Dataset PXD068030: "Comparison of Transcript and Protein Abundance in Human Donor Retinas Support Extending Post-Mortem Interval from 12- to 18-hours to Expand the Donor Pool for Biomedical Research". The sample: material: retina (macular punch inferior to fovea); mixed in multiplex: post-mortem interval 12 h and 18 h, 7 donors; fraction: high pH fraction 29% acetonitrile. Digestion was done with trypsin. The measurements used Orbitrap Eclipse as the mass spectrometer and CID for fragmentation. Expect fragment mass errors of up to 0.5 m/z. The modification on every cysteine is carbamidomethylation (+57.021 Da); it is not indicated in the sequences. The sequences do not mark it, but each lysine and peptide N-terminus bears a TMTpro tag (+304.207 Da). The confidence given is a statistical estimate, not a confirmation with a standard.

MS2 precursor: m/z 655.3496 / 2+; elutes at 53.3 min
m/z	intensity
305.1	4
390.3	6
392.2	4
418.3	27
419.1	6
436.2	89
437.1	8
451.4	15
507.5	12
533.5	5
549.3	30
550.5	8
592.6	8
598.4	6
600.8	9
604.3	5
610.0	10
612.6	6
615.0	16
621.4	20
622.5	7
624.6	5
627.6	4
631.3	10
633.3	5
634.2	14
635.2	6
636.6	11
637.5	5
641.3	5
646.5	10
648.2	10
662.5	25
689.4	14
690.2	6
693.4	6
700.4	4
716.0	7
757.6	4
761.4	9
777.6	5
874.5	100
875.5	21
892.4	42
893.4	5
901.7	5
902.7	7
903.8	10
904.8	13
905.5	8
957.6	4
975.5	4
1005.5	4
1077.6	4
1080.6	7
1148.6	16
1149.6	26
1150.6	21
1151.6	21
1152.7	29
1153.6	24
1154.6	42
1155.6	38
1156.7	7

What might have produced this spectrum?
#1 LMLPDTCR (confidence 98%)

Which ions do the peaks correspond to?
y3 436.2, y5 648.2, y6 761.4, y7 892.4, b1 418.3, b2 549.3, b3 662.5, b5 874.5, b6 975.5, y5-NH3 631.3, b6-H2O 957.6, a1 390.3, precursor-H2O 2+ 646.5, y3 iso1 437.1, b2 iso1 550.5, b5 iso1 875.5, y7 iso1 893.4

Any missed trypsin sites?
No missed cleavages.

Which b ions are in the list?
b1, b2, b3, b5 and b6.